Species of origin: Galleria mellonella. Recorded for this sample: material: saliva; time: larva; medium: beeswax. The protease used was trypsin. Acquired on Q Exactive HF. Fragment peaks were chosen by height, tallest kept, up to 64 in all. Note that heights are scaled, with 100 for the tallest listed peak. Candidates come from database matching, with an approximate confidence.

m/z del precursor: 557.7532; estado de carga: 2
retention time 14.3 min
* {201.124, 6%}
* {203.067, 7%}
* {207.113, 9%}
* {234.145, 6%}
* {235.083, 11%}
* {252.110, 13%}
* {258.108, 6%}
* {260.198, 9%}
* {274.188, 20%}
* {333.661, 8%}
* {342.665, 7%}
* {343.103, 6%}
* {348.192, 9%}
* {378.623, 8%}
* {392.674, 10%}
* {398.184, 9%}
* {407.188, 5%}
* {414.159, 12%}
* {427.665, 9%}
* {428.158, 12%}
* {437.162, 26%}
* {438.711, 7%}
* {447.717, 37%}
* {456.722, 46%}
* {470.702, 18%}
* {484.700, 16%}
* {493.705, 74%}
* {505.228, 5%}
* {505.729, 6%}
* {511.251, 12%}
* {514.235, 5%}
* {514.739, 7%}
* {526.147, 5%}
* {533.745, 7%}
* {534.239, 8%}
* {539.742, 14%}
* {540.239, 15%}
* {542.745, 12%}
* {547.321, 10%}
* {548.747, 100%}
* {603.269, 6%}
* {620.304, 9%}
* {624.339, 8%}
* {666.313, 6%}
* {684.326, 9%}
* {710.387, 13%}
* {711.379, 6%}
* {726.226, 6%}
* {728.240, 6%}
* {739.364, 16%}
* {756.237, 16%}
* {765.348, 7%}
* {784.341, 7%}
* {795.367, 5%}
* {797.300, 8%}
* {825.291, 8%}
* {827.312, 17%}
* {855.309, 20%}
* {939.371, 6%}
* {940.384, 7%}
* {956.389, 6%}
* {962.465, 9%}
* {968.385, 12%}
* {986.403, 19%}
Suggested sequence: SDVESEAVIK + a calcium ion in place of two protons (+37.947 Da) (site open)
Probability correct: 90%
Could also be: none close
Protein match: Arylphorin-like (LOC113516215, A0ABM3N0F0); Location: 518-527; Species: Galleria mellonella; Observed mass: 1113.492 Da
Labelled peaks: {"y2": 260.20, "y6": 684.33, "y6^2": 342.67, "y7^2": 407.19, "y8^2": 456.72, "y9^2": 514.24, "b2": 203.07, "b7": 756.24, "b8": 855.31, "b9": 968.39, "y6-H2O": 666.31, "y6-H2O^2": 333.66, "y7-H2O^2": 398.18, "y8-H2O^2": 447.72, "y9-H2O^2": 505.23, "a7": 728.24, "a8": 827.31, "precursor-H2O^2": 548.75, "y9-H2O^2 13C": 505.73}